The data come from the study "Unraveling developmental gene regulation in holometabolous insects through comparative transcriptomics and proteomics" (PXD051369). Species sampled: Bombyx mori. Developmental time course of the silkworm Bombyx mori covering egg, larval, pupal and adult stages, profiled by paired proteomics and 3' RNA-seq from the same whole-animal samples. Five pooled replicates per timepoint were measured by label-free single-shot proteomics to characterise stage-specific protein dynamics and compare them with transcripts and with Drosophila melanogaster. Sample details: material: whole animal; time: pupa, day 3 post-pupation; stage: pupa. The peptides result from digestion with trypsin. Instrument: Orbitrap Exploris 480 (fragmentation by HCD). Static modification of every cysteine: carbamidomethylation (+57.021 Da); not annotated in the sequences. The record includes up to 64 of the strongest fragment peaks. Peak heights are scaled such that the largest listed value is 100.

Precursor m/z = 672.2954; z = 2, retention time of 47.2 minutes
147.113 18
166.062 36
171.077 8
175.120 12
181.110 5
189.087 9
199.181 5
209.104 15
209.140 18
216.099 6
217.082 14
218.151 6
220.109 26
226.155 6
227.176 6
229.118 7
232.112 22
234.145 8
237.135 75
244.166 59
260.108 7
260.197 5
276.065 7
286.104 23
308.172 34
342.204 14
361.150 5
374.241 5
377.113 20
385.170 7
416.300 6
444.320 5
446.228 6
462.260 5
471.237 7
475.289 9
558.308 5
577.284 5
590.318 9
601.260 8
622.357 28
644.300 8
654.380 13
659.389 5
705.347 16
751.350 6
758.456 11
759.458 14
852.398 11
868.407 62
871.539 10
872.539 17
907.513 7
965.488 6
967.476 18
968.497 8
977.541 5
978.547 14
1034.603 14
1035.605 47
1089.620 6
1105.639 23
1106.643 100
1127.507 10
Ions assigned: 147.113 is y1 +K, 260.197 is y2 +I, 374.241 is y3 +N, 475.289 is y4 +T, 590.318 is y5 +D, 705.347 is y6 +D, 868.407 is y7 +Y, 967.476 is y8 +V, 1127.507 is y9 +C, 217.082 is b2 +TD, 377.113 is b3 +C, 189.087 is a2
Putative IDs:
  TDCVYDDTNIK 0.99
PTMs: only the fixed ones
Calculated monoisotopic mass: 1342.5711 Da
Error: +3.8 ppm
Bonds covered: 9 of 10
Protein: B3/B4 tRNA-binding domain-containing protein (A0A8R1WIQ6)
Location: 508-518
Observed mass: 1342.576 Da
Likely interfering peptide: VHAYIVNELRK (2+), giving 237.135 is b2, 308.172 is b3, 416.300 is y3, 471.237 is b4, 659.389 is y5, 758.456 is y6, 871.539 is y7, 1034.603 is y8, 1105.639 is y9